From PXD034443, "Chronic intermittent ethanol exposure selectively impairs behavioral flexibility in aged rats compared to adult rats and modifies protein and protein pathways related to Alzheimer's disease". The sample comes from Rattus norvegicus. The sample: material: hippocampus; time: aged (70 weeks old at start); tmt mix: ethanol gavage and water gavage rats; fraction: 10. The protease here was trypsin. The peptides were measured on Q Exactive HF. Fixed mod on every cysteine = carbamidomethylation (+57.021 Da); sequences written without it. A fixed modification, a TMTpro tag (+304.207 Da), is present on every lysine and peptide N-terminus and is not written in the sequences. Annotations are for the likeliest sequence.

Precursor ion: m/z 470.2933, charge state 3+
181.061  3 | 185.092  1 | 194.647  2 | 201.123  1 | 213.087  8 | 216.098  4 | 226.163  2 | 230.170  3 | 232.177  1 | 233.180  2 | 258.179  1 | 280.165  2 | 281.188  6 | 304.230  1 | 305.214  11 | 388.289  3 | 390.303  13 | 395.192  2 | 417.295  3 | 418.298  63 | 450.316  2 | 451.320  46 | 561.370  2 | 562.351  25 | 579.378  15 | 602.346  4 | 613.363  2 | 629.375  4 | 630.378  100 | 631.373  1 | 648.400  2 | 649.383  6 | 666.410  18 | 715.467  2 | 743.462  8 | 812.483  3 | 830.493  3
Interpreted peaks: 451.320 is y1 +K, 226.163 is y1²⁺, 579.378 is y2 +Q, 666.410 is y3 +S, 418.298 is b1 +I, 630.378 is b3 +PD, 743.462 is b4 +I, 830.493 is b5 +S, 561.370 is y2-H2O, 562.351 is y2-NH3, 648.400 is y3-H2O, 649.383 is y3-NH3, 812.483 is b5-H2O, 390.303 is a1, 715.467 is a4, 185.092 is internal PD-CO, 201.123 is internal IS, 213.087 is internal PD, 216.098 is internal SQ, 305.214 is tag ion
Candidates:
1. IPDISQK (firm)
PTMs: only the fixed ones
Chemical formula: C51[13C]14H111N11[15N]4O18
Calculated mass: 1407.8583 Da
Share of listed intensity explained: 89%
Bonds covered: 5 of 6